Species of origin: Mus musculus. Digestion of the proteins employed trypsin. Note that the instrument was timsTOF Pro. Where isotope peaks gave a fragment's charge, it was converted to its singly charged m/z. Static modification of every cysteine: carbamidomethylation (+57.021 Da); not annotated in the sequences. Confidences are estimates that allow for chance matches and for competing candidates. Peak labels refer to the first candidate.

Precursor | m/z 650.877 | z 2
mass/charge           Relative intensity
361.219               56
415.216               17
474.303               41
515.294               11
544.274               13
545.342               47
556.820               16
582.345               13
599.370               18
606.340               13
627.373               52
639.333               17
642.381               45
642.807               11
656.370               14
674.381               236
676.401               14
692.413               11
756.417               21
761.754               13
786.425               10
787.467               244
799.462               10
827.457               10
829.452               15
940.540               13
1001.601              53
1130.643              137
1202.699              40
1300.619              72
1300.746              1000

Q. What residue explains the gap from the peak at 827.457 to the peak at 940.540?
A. Gap of 113.083 observed, consistent with residue mass 113.084 for leucine or isoleucine (L/I).

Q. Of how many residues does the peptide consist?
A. It contains 11 residues.

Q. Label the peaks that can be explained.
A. 361.219 -> y3 | 474.303 -> y4 | 545.342 -> y5 | 674.381 -> y6 | 787.467 -> y7 | 1001.601 -> y8 | 1130.643 -> y9 | 627.373 -> b5 | 756.417 -> b6 | 827.457 -> b7 | 940.540 -> b8 | 656.370 -> y6-H2O | 556.820 -> y9-H2O++ | 799.462 -> a7 | 1300.746 -> p | 415.216 -> internal AEK(hib)

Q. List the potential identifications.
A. VAEK(hib)LEALSVR 0.90

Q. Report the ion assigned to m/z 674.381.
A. The peak at m/z 674.381 is the ion y6, which here means the last 6 residues (EALSVR), charge 1+.